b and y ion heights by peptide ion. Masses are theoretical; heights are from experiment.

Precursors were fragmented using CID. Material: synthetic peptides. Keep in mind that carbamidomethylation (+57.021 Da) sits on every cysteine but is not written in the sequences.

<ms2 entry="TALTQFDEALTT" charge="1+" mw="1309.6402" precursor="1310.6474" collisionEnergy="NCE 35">
<moz>387.224 515.282 534.277 649.304 662.351 777.378 796.372 906.420 924.431 977.457 1025.479 1090.542 1138.563 1191.589 1209.600</moz>
<rel_int>1 1 1 1 3 8 2 16 4 59 6 100 7 98 1</rel_int>
<assignment>"b4" "b5" "y5" "y6" "b6" "b7" "y7" "b8" "y8" "b9" "y9" "b10" "y10" "b11" "y11"</assignment>
</ms2>

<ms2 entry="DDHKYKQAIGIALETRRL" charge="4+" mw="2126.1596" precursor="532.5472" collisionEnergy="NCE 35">
<moz>166.077 182.455 225.470 231.061 263.129 263.164 273.180 288.203 324.538 329.495 330.143 337.701 343.545 367.189 368.120 381.240 386.196 394.190 394.243 404.919 423.891 429.761 447.570 447.605 458.220 485.265 486.303 490.303 493.738 496.215 514.814 528.279 544.658 545.352 550.280 571.356 587.356 606.875 613.995 633.043 635.333 659.278 670.852 670.904 671.385 674.394 727.394 734.952 787.373 787.478 791.915 816.483 842.439 858.516 880.531 915.432 920.489 971.600 986.469 998.540 1028.621 1099.553 1156.575 1269.659</moz>
<rel_int>1 1 1 3 3 3 49 4 1 2 2 3 5 2 6 3 3 16 16 2 2 16 6 6 26 12 15 15 21 12 100 1 7 9 28 50 35 61 1 29 5 8 60 60 60 5 4 6 6 6 15 6 2 1 1 1 1 1 1 1 1 1 1 1</rel_int>
<assignment>"b4^3" "y4^3" "y5^3" "b2" "b6^3" "y6^3" "y4^2" "y2" "y8^3" "b8^3" "b5^2" "y5^2" "y9^3" "b9^3" "b3" "y10^3" "b10^3" "b6^2" "y6^2" "y11^3" "b11^3" "y7^2" "b12^3" "y12^3" "b7^2" "b13^3" "y8^2" "y13^3" "b8^2" "b4" "y9^2" "b14^3" "y14^3" "y4" "b9^2" "y10^2" "y15^3" "y11^2" "b16^3" "y16^3" "b11^2" "b5" "b12^2" "y12^2" "y17^3" "y5" "b13^2" "y13^2" "b6" "y6" "b14^2" "y14^2" "b15^2" "y7" "y15^2" "b7" "b16^2" "y8" "b8" "b17^2" "y9" "b9" "b10" "b11"</assignment>
</ms2>

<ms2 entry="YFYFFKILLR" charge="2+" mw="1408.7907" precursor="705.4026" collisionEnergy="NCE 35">
<moz>288.203 311.139 395.271 401.287 468.805 474.202 505.263 514.371 550.337 618.347 621.271 623.871 642.466 768.339 789.535 896.434 936.603 1009.518 1099.666 1122.602 1235.686 1246.735</moz>
<rel_int>8 34 3 21 9 28 1 42 100 5 8 46 47 10 63 4 73 12 55 11 7 2</rel_int>
<assignment>"y2" "b2" "y6^2" "y3" "y7^2" "b3" "b7^2" "y4" "y8^2" "b9^2" "b4" "y9^2" "y5" "b5" "y6" "b6" "y7" "b7" "y8" "b8" "b9" "y9"</assignment>
</ms2>

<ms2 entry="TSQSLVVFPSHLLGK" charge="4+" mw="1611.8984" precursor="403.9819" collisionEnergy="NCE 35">
<moz>147.113 159.113 189.087 204.134 215.655 251.154 284.184 300.176 317.146 317.218 327.700 333.199 366.222 376.227 403.917 404.178 430.302 432.927 449.761 499.295 517.262 548.829 567.361 592.309 605.371 616.330 648.851 648.887 654.393 715.398 751.446 862.467 898.515</moz>
<rel_int>1 1 1 1 1 2 1 29 1 1 3 52 9 35 1 1 1 3 100 68 20 9 1 1 1 33 1 1 1 15 4 1 1</rel_int>
<assignment>"y1" "y3^2" "b2" "y2" "y4^2" "y7^3" "y5^2" "y8^3" "b3" "y3" "y6^2" "y9^3" "y10^3" "y7^2" "y11^3" "b4" "y4" "y12^3" "y8^2" "y9^2" "b5" "y10^2" "y5" "b11^2" "y11^2" "b6" "b12^2" "y12^2" "y6" "b7" "y7" "b8" "y8"</assignment>
</ms2>

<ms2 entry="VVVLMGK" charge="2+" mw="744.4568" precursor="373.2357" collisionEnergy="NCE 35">
<moz>147.113 199.144 204.134 224.633 274.167 298.213 335.175 411.297 448.259 542.337 547.327 599.359 646.396</moz>
<rel_int>4 100 1 1 1 1 1 1 1 1 3 4 1</rel_int>
<assignment>"y1" "b2" "y2" "y4^2" "y5^2" "b3" "y3" "b4" "y4" "b5" "y5" "b6" "y6"</assignment>
</ms2>

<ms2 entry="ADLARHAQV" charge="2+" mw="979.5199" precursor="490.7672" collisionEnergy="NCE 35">
<moz>187.071 246.145 264.150 300.155 305.675 317.182 332.680 341.193 368.198 371.193 397.735 432.228 454.241 455.249 527.294 610.342 664.353 681.379 735.390 794.463 863.448 909.490</moz>
<rel_int>1 3 1 3 1 2 1 2 6 1 52 100 4 5 5 6 10 7 19 2 1 1</rel_int>
<assignment>"b2" "y2" "b5^2" "b3" "y5^2" "y3" "b6^2" "y6^2" "b7^2" "b4" "y7^2" "b8^2" "y4" "y8^2" "b5" "y5" "b6" "y6" "b7" "y7" "b8" "y8"</assignment>
</ms2>

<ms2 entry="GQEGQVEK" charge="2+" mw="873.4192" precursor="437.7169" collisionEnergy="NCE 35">
<moz>147.113 186.087 276.155 315.130 345.177 372.151 375.224 409.206 500.210 503.282 560.304 599.278 689.346 728.321</moz>
<rel_int>15 45 13 35 42 3 14 23 20 13 56 3 100 14</rel_int>
<assignment>"y1" "b2" "y2" "b3" "y6^2" "b4" "y3" "y7^2" "b5" "y4" "y5" "b6" "y6" "b7"</assignment>
</ms2>

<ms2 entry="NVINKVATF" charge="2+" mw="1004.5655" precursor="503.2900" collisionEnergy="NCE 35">
<moz>166.086 214.119 267.134 283.171 285.174 327.203 334.708 338.171 340.192 370.227 396.734 420.751 437.239 441.246 446.269 565.334 569.341 668.409 679.377 739.446 792.461 840.494 891.530</moz>
<rel_int>8 30 14 3 1 17 1 3 1 3 3 15 2 2 2 3 3 6 31 16 100 14 1</rel_int>
<assignment>"y1" "b2" "y2" "y5^2" "b5^2" "b3" "b6^2" "y3" "y6^2" "b7^2" "y7^2" "b8^2" "y4" "b4" "y8^2" "y5" "b5" "b6" "y6" "b7" "y7" "b8" "y8"</assignment>
</ms2>

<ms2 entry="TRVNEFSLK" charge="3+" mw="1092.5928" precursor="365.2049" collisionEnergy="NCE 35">
<moz>147.113 174.118 179.116 236.137 247.652 258.156 260.197 300.659 312.174 347.229 369.195 374.193 417.709 418.729 471.267 474.251 494.297 496.780 600.310 623.340 737.383 747.378 834.410 836.451</moz>
<rel_int>9 2 1 9 15 14 7 41 3 100 1 13 2 19 9 5 40 3 16 5 1 1 1 1</rel_int>
<assignment>"y1" "y3^2" "b3^2" "b4^2" "y4^2" "b2" "y2" "b5^2" "y5^2" "y3" "y6^2" "b6^2" "b7^2" "y7^2" "b4" "b8^2" "y4" "y8^2" "b5" "y5" "y6" "b6" "b7" "y7"</assignment>
</ms2>

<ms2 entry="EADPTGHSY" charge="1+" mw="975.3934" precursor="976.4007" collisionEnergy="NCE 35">
<moz>316.114 406.172 413.167 463.194 514.214 564.241 571.236 661.294 708.295 776.321 795.327 847.358</moz>
<rel_int>1 6 1 5 1 2 1 100 38 13 28 5</rel_int>
<assignment>"b3" "y3" "b4" "y4" "b5" "y5" "b6" "y6" "b7" "y7" "b8" "y8"</assignment>
</ms2>